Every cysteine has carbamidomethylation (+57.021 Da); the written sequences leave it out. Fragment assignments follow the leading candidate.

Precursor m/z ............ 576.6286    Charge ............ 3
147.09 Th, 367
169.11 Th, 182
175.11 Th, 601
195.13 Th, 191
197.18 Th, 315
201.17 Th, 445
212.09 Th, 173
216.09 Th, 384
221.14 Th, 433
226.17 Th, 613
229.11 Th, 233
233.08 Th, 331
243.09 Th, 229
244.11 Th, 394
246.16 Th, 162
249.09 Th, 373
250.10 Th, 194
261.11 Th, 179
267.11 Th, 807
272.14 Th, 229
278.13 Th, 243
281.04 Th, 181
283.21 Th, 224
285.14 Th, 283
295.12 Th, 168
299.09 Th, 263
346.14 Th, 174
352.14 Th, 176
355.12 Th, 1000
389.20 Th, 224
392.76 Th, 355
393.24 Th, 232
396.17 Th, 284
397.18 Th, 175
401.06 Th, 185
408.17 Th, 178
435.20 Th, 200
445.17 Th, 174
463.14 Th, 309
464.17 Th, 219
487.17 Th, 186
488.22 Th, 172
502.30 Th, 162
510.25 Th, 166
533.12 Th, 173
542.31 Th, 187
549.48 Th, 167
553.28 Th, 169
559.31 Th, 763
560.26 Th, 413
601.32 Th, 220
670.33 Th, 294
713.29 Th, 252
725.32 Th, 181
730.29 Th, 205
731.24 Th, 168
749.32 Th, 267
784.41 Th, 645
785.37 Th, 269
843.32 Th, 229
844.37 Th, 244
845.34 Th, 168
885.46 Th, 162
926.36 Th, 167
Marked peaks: 559.31 (y5+), 784.41 (y7+), 147.09 (y1+), 392.76 (y7++), 670.33 (b12++ or y6-NH3+), 785.37 (y7+ isotope), 713.29 (b6-NH3+), 278.13 (b2+), 843.32 (b7+), 389.20 (y3+), 730.29 (b6+), 542.31 (y5-NH3+), 261.11 (b2-NH3+), 885.46 (y8+), 502.30 (y4+)
Call: YNEEHGITPQGLNKK
Confidence in the match: confident, 99%
Molecular formula: C75H118N22O25
Calculated mass: 1726.8638 Da
Precursor mass error: +0.1 ppm
Explained intensity: 25%
Backbone bonds with an ion: 8 of 14
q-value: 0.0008
Taxon: Escherichia coli
Measured neutral mass: 1726.864 Da
Order not fixed by the main ion series: Y1-N2, E3-G6, P9-Q10, N13-K14

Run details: Sample: Escherichia coli. Conditions of this sample: material: cells. Digestion of the proteins employed trypsin. Mass spectrometer used: Orbitrap Fusion Lumos. Expect fragment mass errors of up to 0.5 m/z.